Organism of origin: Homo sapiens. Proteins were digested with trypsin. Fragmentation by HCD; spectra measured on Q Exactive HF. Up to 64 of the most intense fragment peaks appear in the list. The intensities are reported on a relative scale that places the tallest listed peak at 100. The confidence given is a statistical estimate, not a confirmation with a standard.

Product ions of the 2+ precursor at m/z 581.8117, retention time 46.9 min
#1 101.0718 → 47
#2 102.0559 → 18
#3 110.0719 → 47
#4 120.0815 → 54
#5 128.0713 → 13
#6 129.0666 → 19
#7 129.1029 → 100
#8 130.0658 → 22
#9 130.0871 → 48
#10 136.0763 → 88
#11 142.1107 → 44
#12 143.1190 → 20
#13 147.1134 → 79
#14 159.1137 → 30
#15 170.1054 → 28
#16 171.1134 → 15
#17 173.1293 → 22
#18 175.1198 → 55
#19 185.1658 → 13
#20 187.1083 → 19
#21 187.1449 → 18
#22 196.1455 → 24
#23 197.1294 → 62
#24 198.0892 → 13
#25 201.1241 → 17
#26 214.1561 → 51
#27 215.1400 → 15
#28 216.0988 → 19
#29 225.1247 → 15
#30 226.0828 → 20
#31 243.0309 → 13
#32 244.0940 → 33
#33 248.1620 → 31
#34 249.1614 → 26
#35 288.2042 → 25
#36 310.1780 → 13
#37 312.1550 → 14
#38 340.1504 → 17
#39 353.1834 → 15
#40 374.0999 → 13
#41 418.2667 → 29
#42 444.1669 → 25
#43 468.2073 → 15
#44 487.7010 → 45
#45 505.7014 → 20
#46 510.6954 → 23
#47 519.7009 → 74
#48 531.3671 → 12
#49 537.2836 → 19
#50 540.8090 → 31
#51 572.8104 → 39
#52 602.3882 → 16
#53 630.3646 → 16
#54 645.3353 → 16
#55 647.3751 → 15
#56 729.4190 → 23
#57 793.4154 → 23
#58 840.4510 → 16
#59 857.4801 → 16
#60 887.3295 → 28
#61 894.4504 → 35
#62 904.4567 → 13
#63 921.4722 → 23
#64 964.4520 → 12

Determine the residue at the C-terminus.
That is lysine (K).

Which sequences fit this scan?
QIQDM(+15.99)LGLTK
Posterior probability: 99%

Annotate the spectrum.
147.11	y1
248.16	y2
418.27	y4
793.42	y7
921.47	y8
129.10	y1-H2O
130.09	y1-NH3
729.42	y7-CH4SO
857.48	y8-CH4SO
904.46	y8-NH3
225.12	b2-NH3
353.18	b3-NH3
468.21	b4-NH3
101.07	a1
214.16	a2
572.81	parent-H2O²⁺

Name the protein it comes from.
Protein transport protein Sec23B (SEC23B, Q15437), residues 199 to 208.

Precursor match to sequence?
The calculated value is m/z 581.8105, and the resulting error is +2.1 ppm.